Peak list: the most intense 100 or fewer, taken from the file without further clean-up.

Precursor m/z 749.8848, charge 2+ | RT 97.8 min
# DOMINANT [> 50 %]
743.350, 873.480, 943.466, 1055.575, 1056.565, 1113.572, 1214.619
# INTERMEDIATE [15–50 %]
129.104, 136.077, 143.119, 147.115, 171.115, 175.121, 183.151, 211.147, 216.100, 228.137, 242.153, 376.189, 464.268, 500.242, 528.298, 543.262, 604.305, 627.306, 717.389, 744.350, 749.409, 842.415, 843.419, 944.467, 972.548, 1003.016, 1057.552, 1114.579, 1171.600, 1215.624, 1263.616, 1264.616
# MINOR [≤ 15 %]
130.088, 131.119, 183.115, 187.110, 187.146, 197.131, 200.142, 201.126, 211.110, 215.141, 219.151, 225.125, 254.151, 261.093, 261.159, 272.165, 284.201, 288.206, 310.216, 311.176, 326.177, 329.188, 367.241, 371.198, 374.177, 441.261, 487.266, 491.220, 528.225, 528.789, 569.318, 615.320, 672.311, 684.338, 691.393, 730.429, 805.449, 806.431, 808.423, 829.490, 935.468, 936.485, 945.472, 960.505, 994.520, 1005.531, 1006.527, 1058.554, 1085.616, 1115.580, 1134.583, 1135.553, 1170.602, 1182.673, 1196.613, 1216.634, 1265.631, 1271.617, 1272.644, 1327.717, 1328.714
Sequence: LNTDP(ox)M(ox)LLQFFK
Certainty: 40%
Could also be: something else, 60%
Peak labels: [(129.104, "y1-H2O"), (130.088, "y1-NH3"), (147.115, "y1"), (200.142, "a2"), (211.110, "b2-NH3"), (228.137, "b2"), (311.176, "b3-H2O"), (329.188, "b3"), (441.261, "y3"), (528.298, "y8++"), (569.318, "y4"), (684.338, "y11-H2O++"), (1055.575, "y8"), (1170.602, "y9"), (1171.600, "y9 13C")]

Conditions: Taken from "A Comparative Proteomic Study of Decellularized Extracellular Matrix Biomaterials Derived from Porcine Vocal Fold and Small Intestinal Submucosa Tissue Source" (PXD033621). Sample origin: Sus scrofa. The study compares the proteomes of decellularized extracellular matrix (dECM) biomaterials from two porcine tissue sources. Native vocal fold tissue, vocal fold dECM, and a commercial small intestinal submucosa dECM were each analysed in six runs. Sample details: material: small intestinal submucosa; treatment: decellularized (commercial). enzyme=trypsin. The experiment used Orbitrap Fusion as its mass spectrometer.